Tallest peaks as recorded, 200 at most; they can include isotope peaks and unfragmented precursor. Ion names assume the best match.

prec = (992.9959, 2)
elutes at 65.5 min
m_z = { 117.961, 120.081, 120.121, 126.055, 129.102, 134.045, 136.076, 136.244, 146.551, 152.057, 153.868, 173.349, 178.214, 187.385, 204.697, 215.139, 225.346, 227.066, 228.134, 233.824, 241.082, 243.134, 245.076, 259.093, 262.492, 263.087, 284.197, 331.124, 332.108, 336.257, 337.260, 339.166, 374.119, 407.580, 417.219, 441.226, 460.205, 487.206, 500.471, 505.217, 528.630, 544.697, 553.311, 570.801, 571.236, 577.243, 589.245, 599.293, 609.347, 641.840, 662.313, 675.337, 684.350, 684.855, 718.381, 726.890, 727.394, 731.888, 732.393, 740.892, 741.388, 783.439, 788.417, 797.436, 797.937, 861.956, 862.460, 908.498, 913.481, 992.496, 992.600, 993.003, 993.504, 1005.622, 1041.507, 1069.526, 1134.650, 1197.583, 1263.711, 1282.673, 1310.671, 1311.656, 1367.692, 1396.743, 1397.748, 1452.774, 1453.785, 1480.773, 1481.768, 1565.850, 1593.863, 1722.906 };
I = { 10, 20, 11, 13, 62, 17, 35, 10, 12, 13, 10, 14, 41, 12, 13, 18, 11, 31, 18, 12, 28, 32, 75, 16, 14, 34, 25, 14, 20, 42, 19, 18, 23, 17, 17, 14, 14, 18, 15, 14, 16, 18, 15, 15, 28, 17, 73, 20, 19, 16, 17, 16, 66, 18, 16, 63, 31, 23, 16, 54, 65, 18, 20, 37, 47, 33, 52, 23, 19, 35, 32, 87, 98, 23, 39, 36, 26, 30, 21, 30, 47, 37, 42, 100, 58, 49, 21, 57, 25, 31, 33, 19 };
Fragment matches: y1 at 134.045, LE-CO internal at 215.139, b2-H2O at 227.066, VQ internal at 228.134, EE-H2O internal at 241.082, LE internal at 243.134, b2 at 245.076, EE internal at 259.093, y2 at 263.087, LGL internal at 284.197, b3 at 332.108, y3-H2O at 374.119, b4 at 460.205, y4-H2O at 487.206, y4 at 505.217, b5-H2O at 571.236, b5 at 589.245, b10++ at 599.293, PRVQQ internal at 609.347, y11-NH3++ at 641.840, b12-H2O++ at 675.337, b12++ at 684.350, b12++ isotope at 684.855, b13-H2O++ at 731.888, b13-H2O++ isotope at 732.393, b13++ at 740.892, b13++ isotope at 741.388, b14++ at 797.436, b14++ isotope at 797.937, b15++ at 861.956, b15++ isotope at 862.460, b9 at 1069.526, b10 at 1197.583, y11-NH3 at 1282.673, b11 at 1310.671, b12 at 1367.692, y12 at 1396.743, y12 isotope at 1397.748, a13 at 1452.774, a13 isotope at 1453.785, b13 at 1480.773, b13 isotope at 1481.768, b14 at 1593.863, b15 at 1722.906
Match: [Acetyl]-SDSKEPRVQQLGLLEED
Match probability: 99%
PTMs: acetylation on the N-terminus
Molecular formula: C83H137N23O33
Calculated monoisotopic mass: 1983.9749 Da
Precursor error: +1.2 ppm
Share of listed intensity explained: 56%
Protein match: C-type lectin domain family 4 member M (CLEC4M, Q9H2X3)
Position in protein: 2-18
Neutral mass: 1983.977 Da
Order not shown by the fragments: S1-D2, P6-Q9

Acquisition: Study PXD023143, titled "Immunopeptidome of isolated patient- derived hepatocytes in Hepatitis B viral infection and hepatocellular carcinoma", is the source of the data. Sample organism: Homo sapiens. Conditions of this sample: extract: HLA-I bound peptides (immunoprecipitation). The spectra come from peptides that were not subjected to protease digestion. Run on Orbitrap Fusion Lumos, fragmented with HCD.